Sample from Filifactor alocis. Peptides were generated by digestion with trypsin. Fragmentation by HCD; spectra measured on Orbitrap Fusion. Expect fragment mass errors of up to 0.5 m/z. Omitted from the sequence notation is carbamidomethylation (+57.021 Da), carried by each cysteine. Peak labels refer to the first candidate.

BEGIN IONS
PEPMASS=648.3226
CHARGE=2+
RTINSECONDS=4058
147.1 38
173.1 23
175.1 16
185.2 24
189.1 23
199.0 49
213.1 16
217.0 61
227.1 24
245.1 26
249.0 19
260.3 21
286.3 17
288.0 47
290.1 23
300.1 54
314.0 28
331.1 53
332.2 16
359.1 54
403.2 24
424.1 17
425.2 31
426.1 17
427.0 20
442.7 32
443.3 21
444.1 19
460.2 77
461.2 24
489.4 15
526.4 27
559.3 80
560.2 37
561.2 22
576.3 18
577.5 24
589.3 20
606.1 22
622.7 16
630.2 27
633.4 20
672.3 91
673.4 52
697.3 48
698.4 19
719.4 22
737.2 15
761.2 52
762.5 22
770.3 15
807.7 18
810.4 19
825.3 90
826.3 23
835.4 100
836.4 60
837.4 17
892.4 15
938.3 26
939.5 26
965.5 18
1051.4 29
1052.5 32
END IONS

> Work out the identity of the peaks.
147.1 → y1
260.3 → y2
331.1 → y3
460.2 → y4
559.3 → y5
672.3 → y6
835.4 → y7
1051.4 → y9
526.4 → y9 2+
245.1 → b2
737.2 → b6
314.0 → b3-H2O
606.1 → b5-H2O
217.0 → a2
560.2 → y5 iso1
673.4 → y6 iso1
836.4 → y7 iso1

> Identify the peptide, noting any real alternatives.
EDSEYLVEAIK
Estimated probability: 99%
Could also be: nothing close